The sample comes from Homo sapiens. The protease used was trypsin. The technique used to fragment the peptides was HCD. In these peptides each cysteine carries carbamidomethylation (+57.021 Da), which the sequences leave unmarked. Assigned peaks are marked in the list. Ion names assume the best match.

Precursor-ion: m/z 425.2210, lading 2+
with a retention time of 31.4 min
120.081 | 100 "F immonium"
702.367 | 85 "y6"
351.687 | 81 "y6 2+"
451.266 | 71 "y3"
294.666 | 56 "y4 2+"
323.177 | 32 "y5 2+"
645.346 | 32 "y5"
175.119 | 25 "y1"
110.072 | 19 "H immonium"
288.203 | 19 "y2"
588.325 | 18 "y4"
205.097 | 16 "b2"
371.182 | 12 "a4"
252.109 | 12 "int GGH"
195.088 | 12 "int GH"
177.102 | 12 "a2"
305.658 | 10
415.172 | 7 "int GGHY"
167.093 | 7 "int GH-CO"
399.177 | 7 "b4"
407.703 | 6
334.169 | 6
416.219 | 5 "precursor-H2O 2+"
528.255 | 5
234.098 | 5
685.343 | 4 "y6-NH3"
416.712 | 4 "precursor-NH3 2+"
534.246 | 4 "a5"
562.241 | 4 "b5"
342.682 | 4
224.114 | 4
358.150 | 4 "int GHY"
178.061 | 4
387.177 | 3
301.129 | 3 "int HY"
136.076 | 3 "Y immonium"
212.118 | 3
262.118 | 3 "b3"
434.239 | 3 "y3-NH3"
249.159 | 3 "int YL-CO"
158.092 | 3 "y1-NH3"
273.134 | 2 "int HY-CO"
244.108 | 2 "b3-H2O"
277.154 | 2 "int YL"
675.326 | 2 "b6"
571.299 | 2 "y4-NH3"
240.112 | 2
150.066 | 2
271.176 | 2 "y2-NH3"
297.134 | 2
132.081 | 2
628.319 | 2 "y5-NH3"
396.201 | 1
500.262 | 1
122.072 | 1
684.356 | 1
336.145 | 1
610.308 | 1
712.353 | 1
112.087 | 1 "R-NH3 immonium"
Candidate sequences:
* FGGHYLR (prob. 99%)
Modifications: none | Formula: C40H56N12O9 | Theoretical neutral mass: 848.4293 Da | Intensity explained: 91% | Neutral mass: 848.427 Da | Order not shown by the fragments: none